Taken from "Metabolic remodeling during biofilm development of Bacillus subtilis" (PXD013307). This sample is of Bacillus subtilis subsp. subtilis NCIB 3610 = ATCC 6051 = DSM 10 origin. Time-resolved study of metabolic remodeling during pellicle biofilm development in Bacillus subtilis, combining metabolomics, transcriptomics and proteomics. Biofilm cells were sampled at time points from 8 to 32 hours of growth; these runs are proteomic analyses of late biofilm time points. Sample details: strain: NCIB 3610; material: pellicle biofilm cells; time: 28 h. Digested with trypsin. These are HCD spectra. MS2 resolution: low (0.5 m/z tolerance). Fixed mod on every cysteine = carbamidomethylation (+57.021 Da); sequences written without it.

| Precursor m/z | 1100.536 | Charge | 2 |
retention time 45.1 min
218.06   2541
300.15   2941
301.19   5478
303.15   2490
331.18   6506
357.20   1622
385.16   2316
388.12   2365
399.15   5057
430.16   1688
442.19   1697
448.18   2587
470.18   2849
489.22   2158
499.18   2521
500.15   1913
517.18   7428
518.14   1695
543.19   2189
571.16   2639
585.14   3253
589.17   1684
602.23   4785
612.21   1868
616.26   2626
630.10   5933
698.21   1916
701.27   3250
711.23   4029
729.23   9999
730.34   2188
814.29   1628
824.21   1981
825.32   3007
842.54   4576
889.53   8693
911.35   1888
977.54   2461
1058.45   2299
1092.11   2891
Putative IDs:
- CGIGEIVIPENEPGSSIM(+15.99)PGK - 0.99
Modifications: oxidation on M18 | Theoretical neutral mass: 2199.0552 Da | Share of listed intensity explained: 51% | Backbone bonds with an ion: 8 of 20 | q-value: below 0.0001 | Organism: Bacillus subtilis | Order taken from the database: C1-G2, I6-V7, I8-E12, P13-I17, P19-K21
Peak labels: 218.06 b2; 301.19 y3; 303.15 a3; 331.18 b3; 388.12 b4; 430.16 y4-H2O; 448.18 y4; 489.22 a5; 499.18 b5-H2O; 517.18 b5; 518.14 b5 13C; 543.19 y5-H2O; 612.21 b6-H2O; 729.23 b7; 730.34 b7 13C; 842.54 y16^2 or b8; 889.53 y9